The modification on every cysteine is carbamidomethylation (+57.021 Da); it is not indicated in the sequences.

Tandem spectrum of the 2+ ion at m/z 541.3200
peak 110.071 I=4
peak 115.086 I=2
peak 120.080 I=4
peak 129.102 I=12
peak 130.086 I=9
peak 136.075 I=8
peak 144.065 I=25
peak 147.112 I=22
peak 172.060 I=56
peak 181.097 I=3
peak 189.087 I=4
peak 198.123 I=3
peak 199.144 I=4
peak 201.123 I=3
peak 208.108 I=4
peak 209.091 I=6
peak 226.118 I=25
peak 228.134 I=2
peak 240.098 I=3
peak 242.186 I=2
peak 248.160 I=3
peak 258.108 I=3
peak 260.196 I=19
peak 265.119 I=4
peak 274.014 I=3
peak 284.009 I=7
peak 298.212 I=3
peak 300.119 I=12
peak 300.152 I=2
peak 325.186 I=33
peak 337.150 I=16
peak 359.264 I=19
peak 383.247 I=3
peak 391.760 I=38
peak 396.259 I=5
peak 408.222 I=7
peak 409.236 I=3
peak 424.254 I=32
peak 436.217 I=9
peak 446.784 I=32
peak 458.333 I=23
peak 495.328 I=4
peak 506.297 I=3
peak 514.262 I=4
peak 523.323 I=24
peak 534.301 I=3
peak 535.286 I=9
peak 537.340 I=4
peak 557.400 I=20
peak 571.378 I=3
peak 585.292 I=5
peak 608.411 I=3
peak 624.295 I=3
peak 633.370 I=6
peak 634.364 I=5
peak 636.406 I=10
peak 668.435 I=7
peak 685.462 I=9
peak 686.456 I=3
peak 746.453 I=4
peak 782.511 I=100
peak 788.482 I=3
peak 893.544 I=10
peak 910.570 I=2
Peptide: [Acetyl]-EQPQVVVLK - high
Modified residues: acetylation on the N-terminus; Theoretical neutral mass: 1080.6179 Da; Mass error: +7.0 ppm; Order taken from the database: none
Fragment ions: 129.10 [y1-H2O]; 130.09 [y1-NH3]; 144.07 [a1]; 147.11 [y1]; 172.06 [b1]; 198.12 [internal-QP-CO]; 199.14 [internal-VV]; 226.12 [internal-QP]; 228.13 [internal-QV]; 242.19 [y2-H2O]; 260.20 [y2]; 298.21 [internal-VVV]; 300.12 [b2]; 325.19 [internal-PQV]; 359.26 [y3]; 383.25 [y7-NH3++]; 391.76 [y7++]; 424.25 [internal-PQVV]; 458.33 [y4]; 523.32 [internal-PQVVV]; 557.40 [y5]; 624.30 [b5]; 636.41 [internal-PQVVVL]; 668.44 [y6-NH3]; 685.46 [y6]; 782.51 [y7]; 893.54 [y8-NH3]; 910.57 [y8]

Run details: Organism: Homo sapiens. Fragmentation by HCD.